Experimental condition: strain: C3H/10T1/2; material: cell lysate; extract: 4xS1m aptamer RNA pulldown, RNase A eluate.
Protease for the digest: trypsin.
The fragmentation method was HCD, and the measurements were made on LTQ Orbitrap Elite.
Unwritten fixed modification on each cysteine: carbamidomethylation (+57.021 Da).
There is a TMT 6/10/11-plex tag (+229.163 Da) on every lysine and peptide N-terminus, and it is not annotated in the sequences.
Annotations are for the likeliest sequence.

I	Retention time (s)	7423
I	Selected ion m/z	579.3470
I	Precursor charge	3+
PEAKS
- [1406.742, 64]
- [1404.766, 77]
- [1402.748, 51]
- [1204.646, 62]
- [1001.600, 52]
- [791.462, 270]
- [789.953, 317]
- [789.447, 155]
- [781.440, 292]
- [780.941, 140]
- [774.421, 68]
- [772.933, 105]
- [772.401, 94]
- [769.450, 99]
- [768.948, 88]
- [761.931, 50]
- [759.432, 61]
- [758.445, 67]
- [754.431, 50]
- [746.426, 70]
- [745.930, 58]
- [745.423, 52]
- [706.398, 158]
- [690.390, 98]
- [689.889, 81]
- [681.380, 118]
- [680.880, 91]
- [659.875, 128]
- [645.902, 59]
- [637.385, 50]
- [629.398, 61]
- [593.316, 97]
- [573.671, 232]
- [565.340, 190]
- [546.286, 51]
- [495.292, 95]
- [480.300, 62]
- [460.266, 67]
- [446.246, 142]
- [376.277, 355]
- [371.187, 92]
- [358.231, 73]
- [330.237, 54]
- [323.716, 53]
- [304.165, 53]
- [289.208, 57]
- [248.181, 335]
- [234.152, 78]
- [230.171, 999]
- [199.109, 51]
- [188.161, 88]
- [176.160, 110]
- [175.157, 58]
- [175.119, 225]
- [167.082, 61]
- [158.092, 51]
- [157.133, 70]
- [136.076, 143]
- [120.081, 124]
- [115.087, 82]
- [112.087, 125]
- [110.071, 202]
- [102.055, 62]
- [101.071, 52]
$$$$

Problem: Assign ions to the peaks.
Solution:
y1 +K 376.277
y3++ +NR 323.716
y8++ 645.902
b2 +SE 446.246
b3 +F 593.316
b4 +L 706.398
b8 1204.646
b9++ +R 680.880
y3-NH3 629.398
y4-NH3 758.445
y8-NH3++ 637.385
a1 289.208
p-NH3+++ 573.671
immonium E 102.055
immonium R-NH3 112.087
immonium F 120.081
tag ion 230.171
b9++ iso1 681.380

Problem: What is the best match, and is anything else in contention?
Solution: SEFLVRENRK
Assignment confidence: firm

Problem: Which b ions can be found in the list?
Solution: b2, b3, b4, b8 and b9.

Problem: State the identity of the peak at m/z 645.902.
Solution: What appears at m/z 645.902 is y8++, namely the last 8 residues (FLVRENRK), charge 2+.

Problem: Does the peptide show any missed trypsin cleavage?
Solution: 2, on the C-terminal side of R6 and R9.

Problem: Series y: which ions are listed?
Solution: y1, y3 and y8.